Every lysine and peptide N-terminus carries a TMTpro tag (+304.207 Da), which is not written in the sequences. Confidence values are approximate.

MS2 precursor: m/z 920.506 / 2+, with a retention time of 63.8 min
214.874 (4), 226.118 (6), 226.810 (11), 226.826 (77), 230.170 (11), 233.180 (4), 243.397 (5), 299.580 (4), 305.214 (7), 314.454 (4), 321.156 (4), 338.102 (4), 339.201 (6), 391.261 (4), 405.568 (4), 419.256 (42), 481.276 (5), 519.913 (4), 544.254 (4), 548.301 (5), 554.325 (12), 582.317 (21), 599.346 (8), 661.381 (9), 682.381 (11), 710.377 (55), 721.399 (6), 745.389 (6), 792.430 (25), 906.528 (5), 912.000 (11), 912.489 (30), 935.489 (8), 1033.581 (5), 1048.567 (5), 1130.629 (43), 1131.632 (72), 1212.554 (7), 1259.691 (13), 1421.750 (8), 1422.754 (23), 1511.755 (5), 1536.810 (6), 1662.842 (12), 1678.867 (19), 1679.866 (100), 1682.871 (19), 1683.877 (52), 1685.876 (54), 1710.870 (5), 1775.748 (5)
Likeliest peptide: NYQPQIAAQALYR
Confidence: confident, 99%
Could also be: n/a
Modifications: only the fixed ones
Molecular formula: C77[13C]7H131N21[15N]2O23
Theoretical neutral mass: 1838.9964 Da
Matched intensity: 32%
Bonds covered: 7 of 12
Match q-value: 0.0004
Observed mass: 1838.997 Da
Residues whose order the peaks leave open: A8-R13
Peak annotations: 710.377 (b3); 1130.629 (y10); 419.256 (b1); 792.430 (y7); 582.317 (b2); 554.325 (a2); 912.000 (p-NH3 2+); 682.381 (a3); 935.489 (b5); 1421.750 (y12); 305.214 (tag ion); 721.399 (y6); 339.201 (int PQI); 1048.567 (b6); 481.276 (int PQIAA); 1033.581 (y9); 321.156 (y2-NH3); 391.261 (a1)

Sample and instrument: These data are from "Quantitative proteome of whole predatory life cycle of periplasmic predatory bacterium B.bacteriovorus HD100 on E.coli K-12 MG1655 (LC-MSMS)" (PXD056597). This one is from Bdellovibrio bacteriovorus HD100. Conditions of this sample: strain: HD100 and K-12 MG1655; material: cell pellet; genotype: wild type; medium: Ca/HEPES buffer. The proteins had been digested by trypsin. Instrument = Orbitrap Fusion Lumos.